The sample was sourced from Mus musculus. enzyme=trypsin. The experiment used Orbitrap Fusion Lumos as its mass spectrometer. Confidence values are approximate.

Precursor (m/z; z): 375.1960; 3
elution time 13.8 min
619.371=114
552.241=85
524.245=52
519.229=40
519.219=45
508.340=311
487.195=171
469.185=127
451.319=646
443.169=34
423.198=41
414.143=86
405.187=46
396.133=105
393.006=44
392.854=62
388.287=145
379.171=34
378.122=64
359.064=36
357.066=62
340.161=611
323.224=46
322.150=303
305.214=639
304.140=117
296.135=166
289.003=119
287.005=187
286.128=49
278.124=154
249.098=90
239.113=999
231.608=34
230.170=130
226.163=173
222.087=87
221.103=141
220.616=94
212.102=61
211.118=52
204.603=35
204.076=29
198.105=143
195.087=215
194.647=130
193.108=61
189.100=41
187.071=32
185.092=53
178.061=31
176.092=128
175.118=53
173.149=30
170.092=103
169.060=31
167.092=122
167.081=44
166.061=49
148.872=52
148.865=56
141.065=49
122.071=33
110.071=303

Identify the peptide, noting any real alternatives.
THTM[Oxidation]EGK[TMTpro] [high]

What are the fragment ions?
110.071 = imm(H); 169.060 = int. EG-H2O; 187.071 = int. EG; 211.118 = a_2; 221.103 = b_2-H2O; 226.163 = y_1²⁺; 239.113 = b_2; 305.214 = whole tag; 322.150 = b_3-H2O; 340.161 = b_3; 423.198 = b_4-CH4SO; 451.319 = y_1; 469.185 = b_4-H2O; 487.195 = b_4; 508.340 = y_2; 552.241 = b_5-CH4SO; 619.371 = y_3-H2O

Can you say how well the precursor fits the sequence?
With a calculated m/z of 375.1961, the error comes to -0.2 ppm.

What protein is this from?
Kinesin-1 heavy chain (Kif5b, Q61768), residues 92 to 98; number of other genes with the same peptide: 5.

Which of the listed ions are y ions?
y1 and y2.